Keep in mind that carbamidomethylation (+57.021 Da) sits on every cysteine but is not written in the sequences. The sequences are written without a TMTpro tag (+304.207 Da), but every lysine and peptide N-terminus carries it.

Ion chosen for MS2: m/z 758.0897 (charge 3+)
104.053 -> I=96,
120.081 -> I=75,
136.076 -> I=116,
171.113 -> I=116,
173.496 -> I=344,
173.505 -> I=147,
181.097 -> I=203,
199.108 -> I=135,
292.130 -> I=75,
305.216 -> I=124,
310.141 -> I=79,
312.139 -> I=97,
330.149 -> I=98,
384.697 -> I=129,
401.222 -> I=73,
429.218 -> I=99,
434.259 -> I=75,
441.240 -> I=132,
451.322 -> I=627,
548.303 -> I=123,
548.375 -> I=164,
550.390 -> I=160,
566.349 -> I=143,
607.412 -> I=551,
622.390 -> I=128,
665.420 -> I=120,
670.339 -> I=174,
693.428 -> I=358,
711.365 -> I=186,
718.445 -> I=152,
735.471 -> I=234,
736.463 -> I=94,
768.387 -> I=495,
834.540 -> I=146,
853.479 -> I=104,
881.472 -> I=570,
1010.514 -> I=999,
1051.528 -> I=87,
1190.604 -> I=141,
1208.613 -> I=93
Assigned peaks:
y(1) +K 451.322
y(2) +V 550.390
y(3) +G 607.412
y(4) +Q 735.471
y(5) +V 834.540
b(1) +E 434.259
b(2) +N 548.303
b(3) +Y 711.365
b(4) +G 768.387
b(5) +I 881.472
b(6) +E 1010.514
b(8) +PT 1208.613
y(4)-NH3 718.445
b(8)-H2O 1190.604
a(5) 853.479
internal-GI 171.113
internal-PT-H2O 181.097
internal-PT 199.108
internal-PTM-H2O 312.139
internal-PTM 330.149
internal-PTMV 429.218
immonium M 104.053
immonium Y 136.076
intact tag 305.216
Possible peptides:
1. ENYGIEPTMVVQGVK 99%
Mods: only the fixed ones
Molecular formula: C89[13C]14H168N20[15N]4O30S
Theoretical neutral mass: 2271.2430 Da
Precursor mass error: +1.9 ppm
Intensity explained: 71%
Backbone bonds with an ion: 12 of 14
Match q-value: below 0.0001
Measured neutral mass: 2271.247 Da

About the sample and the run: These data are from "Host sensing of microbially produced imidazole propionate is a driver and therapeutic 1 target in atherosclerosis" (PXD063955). Sampled organism(s): Mus musculus. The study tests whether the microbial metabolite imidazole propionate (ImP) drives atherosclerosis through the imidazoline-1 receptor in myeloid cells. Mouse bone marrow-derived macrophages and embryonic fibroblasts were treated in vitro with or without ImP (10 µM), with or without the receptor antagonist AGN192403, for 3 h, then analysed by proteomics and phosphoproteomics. The peptides come from proteins digested with trypsin. The peptide ions were fragmented by HCD; the mass spectrometer was Orbitrap Fusion.